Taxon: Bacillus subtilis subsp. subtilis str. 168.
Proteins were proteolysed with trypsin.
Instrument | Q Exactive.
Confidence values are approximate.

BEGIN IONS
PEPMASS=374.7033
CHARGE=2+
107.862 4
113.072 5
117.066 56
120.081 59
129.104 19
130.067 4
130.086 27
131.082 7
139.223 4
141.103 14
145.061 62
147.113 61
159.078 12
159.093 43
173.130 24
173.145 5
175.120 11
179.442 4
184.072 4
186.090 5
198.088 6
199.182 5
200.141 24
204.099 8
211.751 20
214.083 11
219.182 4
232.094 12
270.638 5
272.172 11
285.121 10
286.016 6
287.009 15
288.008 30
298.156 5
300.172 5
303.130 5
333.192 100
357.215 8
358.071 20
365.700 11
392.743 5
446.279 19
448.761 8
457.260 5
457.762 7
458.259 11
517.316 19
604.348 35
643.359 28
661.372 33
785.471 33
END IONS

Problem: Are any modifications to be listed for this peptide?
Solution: The answer is no.

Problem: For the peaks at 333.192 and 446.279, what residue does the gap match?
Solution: Taking the difference yields 113.087, in agreement with leucine or isoleucine (L/I), residue mass 113.084.

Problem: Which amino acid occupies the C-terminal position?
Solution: Residue: lysine (K).

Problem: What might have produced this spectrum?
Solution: SGSAIWK, 0.99

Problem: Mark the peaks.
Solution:
m/z 333.192: y2+
m/z 145.061: b2+
m/z 147.113: y1+
m/z 117.066: a2+
m/z 159.093: Imm-W
m/z 604.348: y5+
m/z 661.372: y6+
m/z 643.359: y6-H2O+
m/z 130.086: y1-NH3+
m/z 129.104: y1-H2O+
m/z 446.279: y3+
m/z 517.316: y4+
m/z 232.094: b3+
m/z 159.078: int(SA)
m/z 214.083: b3-H2O+
m/z 365.700: precursor-H2O++
m/z 285.121: b4-H2O+
m/z 204.099: a3+
m/z 131.082: int(SA-CO)
m/z 300.172: int(IW)
m/z 303.130: b4+

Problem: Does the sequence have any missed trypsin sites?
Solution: No site was missed.